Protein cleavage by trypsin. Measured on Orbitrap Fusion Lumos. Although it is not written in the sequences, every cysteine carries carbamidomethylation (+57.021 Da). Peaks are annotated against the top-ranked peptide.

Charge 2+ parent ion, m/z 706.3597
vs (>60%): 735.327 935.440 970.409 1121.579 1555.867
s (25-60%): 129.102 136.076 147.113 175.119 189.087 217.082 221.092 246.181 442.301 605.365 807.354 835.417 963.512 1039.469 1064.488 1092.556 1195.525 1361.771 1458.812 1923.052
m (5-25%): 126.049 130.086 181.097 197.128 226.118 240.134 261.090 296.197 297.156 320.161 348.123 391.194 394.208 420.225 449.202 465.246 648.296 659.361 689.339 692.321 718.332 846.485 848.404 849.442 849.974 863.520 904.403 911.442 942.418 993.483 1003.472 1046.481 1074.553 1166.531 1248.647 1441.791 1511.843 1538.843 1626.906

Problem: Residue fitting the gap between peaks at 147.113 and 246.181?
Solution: Measured gap 99.068 versus residue mass 99.068: a match to valine (V).

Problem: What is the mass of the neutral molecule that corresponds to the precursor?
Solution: 1410.705 Da, which is the difference m/z − 1.00728 multiplied by 2.

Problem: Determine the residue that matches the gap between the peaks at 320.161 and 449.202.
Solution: The interval measures 129.041 and matches glutamate (E), residue mass 129.043.

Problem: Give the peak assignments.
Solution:
147.113: y(1)
246.181: y(2)
442.301: y(4)
605.365: y(5)
835.417: y(7)
963.512: y(8)
1092.556: y(9)
1248.647: y(11)
221.092: b(2)
320.161: b(3)
449.202: b(4)
692.321: b(6)
807.354: b(7)
970.409: b(8)
1166.531: b(10)
129.102: y(1)-H2O
130.086: y(1)-NH3
1074.553: y(9)-H2O
942.418: a(8)
296.197: int. PVV
136.076: immonium Y

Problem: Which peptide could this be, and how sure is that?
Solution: YGVEKDDYPVVK
Confidence: confident
Probably mixed in: SEMESLSQETDR [z=2] - y(1) 175.119, b(2) 217.082, b(3) 348.123, y(3) 391.194, y(5) 648.296, y(6) 735.327, y(7) 848.404, y(8) 935.440, y(9) 1064.488, y(10) 1195.525